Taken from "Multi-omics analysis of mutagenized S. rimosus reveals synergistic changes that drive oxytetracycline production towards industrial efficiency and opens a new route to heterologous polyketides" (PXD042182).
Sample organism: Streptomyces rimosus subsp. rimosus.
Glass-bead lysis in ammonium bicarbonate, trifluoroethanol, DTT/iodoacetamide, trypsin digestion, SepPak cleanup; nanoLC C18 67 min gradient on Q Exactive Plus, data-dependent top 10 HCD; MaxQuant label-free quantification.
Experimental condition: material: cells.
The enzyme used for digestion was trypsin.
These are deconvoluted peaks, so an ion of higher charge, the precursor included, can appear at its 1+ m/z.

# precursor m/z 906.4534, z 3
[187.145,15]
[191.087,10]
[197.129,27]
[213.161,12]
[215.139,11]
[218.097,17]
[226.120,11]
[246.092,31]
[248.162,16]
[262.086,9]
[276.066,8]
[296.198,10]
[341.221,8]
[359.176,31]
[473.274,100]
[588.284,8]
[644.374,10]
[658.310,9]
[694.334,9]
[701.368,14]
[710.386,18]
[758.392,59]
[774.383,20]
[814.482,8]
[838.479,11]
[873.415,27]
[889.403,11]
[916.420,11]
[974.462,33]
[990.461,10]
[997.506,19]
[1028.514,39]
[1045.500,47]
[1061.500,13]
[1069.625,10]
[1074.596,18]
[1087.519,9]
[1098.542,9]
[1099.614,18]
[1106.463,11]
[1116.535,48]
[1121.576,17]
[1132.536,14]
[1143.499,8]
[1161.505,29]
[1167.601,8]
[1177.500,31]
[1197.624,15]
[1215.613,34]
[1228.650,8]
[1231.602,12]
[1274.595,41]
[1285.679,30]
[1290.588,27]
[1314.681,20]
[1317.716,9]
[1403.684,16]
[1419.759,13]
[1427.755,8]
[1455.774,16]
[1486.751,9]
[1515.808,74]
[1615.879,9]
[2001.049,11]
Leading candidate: NMITGAAQM[Oxidation]DGAILVVAATDGPMPQTK - strong
PTMs: oxidation on M9 | Theoretical neutral mass: 2716.3234 Da | Precursor mass error: +5.5 ppm | Explained intensity: 53% | Source protein: Elongation factor Tu (tuf2, A0ABY3Z539) | Location: 93-119 | Species: Streptomyces rimosus | Measured neutral mass: 2716.338 Da
What each peak is:
187.145,IT-CO internal
197.129,IT-H2O internal
213.161,LV internal
215.139,IT internal
218.097,a2
226.120,PQ internal
246.092,b2
248.162,y2
341.221,VVAA internal
359.176,b3
473.274,y4
588.284,b6
701.368,y6
758.392,y7
873.415,y8
974.462,y9
1045.500,y10
1098.542,y11-H2O
1106.463,b11
1116.535,y11
1177.500,b12
1215.613,y12
1290.588,b13
1314.681,y13
1403.684,b14
1427.755,y14